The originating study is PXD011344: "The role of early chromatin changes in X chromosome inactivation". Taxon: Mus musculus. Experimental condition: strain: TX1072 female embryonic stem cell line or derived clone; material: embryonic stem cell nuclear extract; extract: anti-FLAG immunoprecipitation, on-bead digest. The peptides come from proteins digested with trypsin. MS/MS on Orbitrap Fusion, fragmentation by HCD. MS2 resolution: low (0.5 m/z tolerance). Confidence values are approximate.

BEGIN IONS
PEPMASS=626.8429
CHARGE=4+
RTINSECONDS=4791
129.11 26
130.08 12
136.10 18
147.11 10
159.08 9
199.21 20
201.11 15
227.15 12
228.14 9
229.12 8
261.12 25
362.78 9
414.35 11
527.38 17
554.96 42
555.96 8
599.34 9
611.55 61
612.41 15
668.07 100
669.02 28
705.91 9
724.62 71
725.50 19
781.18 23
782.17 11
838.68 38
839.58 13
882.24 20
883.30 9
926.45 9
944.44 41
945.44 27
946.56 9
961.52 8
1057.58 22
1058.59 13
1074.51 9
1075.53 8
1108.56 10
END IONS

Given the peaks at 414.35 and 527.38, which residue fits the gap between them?
Spacing 113.03 -> leucine or isoleucine (L/I), residue mass 113.08.

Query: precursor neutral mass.
2503.342 Da, where the mass equals 4 times (m/z − 1.00728).

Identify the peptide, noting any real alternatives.
KVWINTSDIILIGLRDYQDNK [very strong]

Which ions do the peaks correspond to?
m/z 668.07: y11++
m/z 724.62: y12++
m/z 611.55: y10++
m/z 554.96: y9++
m/z 944.44: b8
m/z 838.68: y14++
m/z 945.44: b8 13C
m/z 129.11: y1-H2O
m/z 261.12: y2
m/z 781.18: y13++
m/z 1057.58: b9
m/z 882.24: y15++
m/z 136.10: imm. Y
m/z 527.38: b4
m/z 1058.59: b9 13C
m/z 414.35: b3
m/z 147.11: y1
m/z 1108.56: y9
m/z 159.08: imm. W
m/z 926.45: b8-H2O